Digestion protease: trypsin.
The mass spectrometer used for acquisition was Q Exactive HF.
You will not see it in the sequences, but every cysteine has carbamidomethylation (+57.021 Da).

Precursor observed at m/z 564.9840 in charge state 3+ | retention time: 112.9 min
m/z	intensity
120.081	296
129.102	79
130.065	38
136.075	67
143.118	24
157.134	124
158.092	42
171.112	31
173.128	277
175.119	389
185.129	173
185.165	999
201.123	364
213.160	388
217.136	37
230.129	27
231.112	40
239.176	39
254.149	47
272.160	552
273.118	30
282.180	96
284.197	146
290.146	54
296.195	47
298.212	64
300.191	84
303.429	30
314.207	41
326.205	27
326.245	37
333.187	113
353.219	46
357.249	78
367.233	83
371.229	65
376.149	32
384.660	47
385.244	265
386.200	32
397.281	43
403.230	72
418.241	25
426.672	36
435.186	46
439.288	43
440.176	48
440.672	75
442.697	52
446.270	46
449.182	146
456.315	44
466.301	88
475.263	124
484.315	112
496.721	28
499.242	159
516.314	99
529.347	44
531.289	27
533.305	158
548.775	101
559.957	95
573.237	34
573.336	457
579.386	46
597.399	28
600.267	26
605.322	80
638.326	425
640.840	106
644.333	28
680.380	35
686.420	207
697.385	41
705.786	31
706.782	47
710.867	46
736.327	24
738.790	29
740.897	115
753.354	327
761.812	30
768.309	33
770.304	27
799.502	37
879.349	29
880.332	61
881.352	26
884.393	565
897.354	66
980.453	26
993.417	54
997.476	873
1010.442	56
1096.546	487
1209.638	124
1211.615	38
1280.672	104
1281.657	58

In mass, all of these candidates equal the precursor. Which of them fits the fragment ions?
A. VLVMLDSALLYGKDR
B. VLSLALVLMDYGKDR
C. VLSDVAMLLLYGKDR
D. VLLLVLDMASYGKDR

B.

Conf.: 0.99
What each peak is:
mz,ion
175.119,y1+
290.146,y2+
418.241,y3+
475.263,y4+
638.326,y5+
753.354,y6+
884.393,y7+
442.697,y7++
997.476,y8+
499.242,y8++
1096.546,y9+
548.775,y9++
1209.638,y10+
605.322,y10++
1280.672,y11+
640.840,y11++
697.385,y12++
740.897,y13++
213.160,b2+
300.191,b3+
484.315,b5+
597.399,b6+
158.092,y1-NH3+
273.118,y2-NH3+
736.327,y6-NH3+
980.453,y8-NH3+
282.180,b3-H2O+
466.301,b5-H2O+
579.386,b6-H2O+
185.165,a2+
157.134,int LA-CO
173.128,int LS-CO
185.129,int LA
201.123,int LS
254.149,int SLA-H2O
272.160,int SLA
284.197,int ALV
296.195,int LSL-H2O
298.212,int LAL
314.207,int LSL
326.245,int LVL
385.244,int LSLA
397.281,int LALV
136.075,imm Y